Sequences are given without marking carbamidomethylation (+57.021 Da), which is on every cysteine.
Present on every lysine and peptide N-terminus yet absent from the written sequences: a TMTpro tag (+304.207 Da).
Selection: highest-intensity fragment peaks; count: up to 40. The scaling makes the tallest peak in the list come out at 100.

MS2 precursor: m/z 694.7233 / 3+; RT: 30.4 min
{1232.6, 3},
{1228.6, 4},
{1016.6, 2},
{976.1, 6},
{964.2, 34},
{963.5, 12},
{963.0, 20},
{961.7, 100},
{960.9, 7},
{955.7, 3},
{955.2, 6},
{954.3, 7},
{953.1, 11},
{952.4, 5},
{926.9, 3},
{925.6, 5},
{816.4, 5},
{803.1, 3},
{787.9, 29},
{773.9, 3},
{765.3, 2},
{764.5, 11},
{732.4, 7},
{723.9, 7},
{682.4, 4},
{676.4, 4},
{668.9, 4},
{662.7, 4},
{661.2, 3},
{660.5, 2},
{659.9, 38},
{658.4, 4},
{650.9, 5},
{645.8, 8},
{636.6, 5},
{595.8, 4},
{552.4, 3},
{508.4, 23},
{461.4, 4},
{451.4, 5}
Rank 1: RPSVGSQSSQAGQGK
P(correct): 99%
PTMs: only the fixed ones; Monoisotopic mass: 2081.1475 Da; Precursor mass error: +0.3 ppm; Backbone bonds with an ion: 8 of 14; Organism: Mus musculus; Neutral mass: 2081.148 Da; Order not shown by the fragments: P2-Q7, A11-G12
Interpreted peaks:
{1232.6, 3} [unknown],
{1228.6, 4} [unknown],
{1016.6, 2} [b7],
{976.1, 6} [unknown],
{964.2, 34} [unknown],
{963.5, 12} [unknown],
{963.0, 20} [unknown],
{961.7, 100} [unknown],
{960.9, 7} [unknown],
{955.7, 3} [unknown],
{955.2, 6} [unknown],
{954.3, 7} [unknown],
{953.1, 11} [unknown],
{952.4, 5} [unknown],
{926.9, 3} [unknown],
{925.6, 5} [unknown],
{816.4, 5} [b14++],
{803.1, 3} [unknown],
{787.9, 29} [b13++],
{773.9, 3} [unknown],
{765.3, 2} [unknown],
{764.5, 11} [y5],
{732.4, 7} [unknown],
{723.9, 7} [b12++],
{682.4, 4} [unknown],
{676.4, 4} [unknown],
{668.9, 4} [unknown],
{662.7, 4} [unknown],
{661.2, 3} [unknown],
{660.5, 2} [unknown],
{659.9, 38} [b10++],
{658.4, 4} [unknown],
{650.9, 5} [b10-H2O++],
{645.8, 8} [unknown],
{636.6, 5} [y3],
{595.8, 4} [b9++],
{552.4, 3} [b8++],
{508.4, 23} [y2],
{461.4, 4} [b1],
{451.4, 5} [y1]

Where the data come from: The origin of the sample is Mus musculus. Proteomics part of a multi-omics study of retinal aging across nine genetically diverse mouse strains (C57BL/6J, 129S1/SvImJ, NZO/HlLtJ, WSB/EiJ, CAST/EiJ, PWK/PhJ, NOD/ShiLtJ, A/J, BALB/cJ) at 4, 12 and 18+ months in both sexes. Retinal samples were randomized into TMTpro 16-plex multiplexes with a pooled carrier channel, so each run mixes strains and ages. Experimental condition: material: retina; mixed conditions: nine mouse strains at 4, 12 and 18 months, both sexes, plus pooled carrier channel. Digestion enzyme: trypsin. For these measurements the instrument was Orbitrap Eclipse and fragmentation was done by CID. Fragment tolerance: 0.5 m/z.